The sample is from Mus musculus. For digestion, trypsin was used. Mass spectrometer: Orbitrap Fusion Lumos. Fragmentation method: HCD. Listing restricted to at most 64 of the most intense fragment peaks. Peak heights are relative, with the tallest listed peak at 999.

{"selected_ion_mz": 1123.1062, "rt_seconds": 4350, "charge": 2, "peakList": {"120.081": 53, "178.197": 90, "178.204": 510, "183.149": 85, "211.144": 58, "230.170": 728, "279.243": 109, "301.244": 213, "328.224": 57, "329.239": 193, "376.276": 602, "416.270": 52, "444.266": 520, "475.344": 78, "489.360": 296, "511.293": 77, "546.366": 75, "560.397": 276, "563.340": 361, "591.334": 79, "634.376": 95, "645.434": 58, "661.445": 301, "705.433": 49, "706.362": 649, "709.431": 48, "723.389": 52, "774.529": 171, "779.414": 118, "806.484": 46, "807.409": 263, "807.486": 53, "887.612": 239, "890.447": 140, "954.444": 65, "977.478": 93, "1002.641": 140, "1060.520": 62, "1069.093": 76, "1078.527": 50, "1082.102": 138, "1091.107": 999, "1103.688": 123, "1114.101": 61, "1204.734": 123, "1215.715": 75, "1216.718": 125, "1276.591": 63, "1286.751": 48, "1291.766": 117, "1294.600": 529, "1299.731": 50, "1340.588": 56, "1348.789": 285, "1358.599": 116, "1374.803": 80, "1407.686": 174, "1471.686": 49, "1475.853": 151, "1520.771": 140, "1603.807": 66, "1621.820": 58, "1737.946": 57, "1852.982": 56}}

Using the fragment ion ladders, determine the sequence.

The uncharged mass of the precursor at m/z 1123.1062 (2+) is 2244.198 Da.

With water plus a proton (19.018) as the starting point, the y ladder from the C-terminus reads:
y1 376.276: +357.258 = K(+229.16)
y2 489.360: +113.084 = L/I
y3 560.397: +71.037 = A
y4 661.445: +101.048 = T
y5 774.529: +113.084 = L/I
y6 887.612: +113.083 = L/I
y7 1002.641: +115.029 = D
y8 1103.688: +101.047 = T
y9 1204.734: +101.046 = T
y10 1291.766: +87.032 = S
What remains between the final y ion and the whole peptide (MH+)? 953.44 = an open gap

b ions in order from the N-terminus, measured from a proton (1.007):
b1 329.239: +328.232 = V with the terminal +229.16
b2 444.266: +115.027 = D
b3 591.334: +147.068 = F
b4 706.362: +115.028 = D
b5 807.409: +101.047 = T
b6 954.444: +147.035 = M(+15.99)
b ion 1358.599: +404.155 = an open gap
b ion 1471.686: +113.087 = L/I

[TMT6plex]-VDFDTM[Oxidation]STTDLLTALK[TMT6plex] is the matched peptide, and its calculated mass is 2244.196 Da. The mass differences alone cannot distinguish L from I.

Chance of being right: 99%
Peak identities:
120.081  imm F
230.170  tag ion
301.244  a1
328.224  int(LLT)
329.239  b1
376.276  y1
416.270  a2
444.266  b2
489.360  y2
560.397  y3
563.340  a3
591.334  b3
661.445  y4
706.362  b4
774.529  y5
779.414  a5
807.409  b5
887.612  y6
890.447  b6-64
954.444  b6
977.478  b7-64
1002.641  y7
1078.527  b8-64
1091.107  precursor-64(2+)
1103.688  y8
1114.101  precursor-18(2+)
1204.734  y9
1291.766  y10
1294.600  b10-64
1340.588  b10-18
1358.599  b10
1374.803  y11-64
1407.686  b11-64
1471.686  b11
1475.853  y12-64
1520.771  b12-64
1621.820  b13-64
1737.946  y14-64
1852.982  y15-64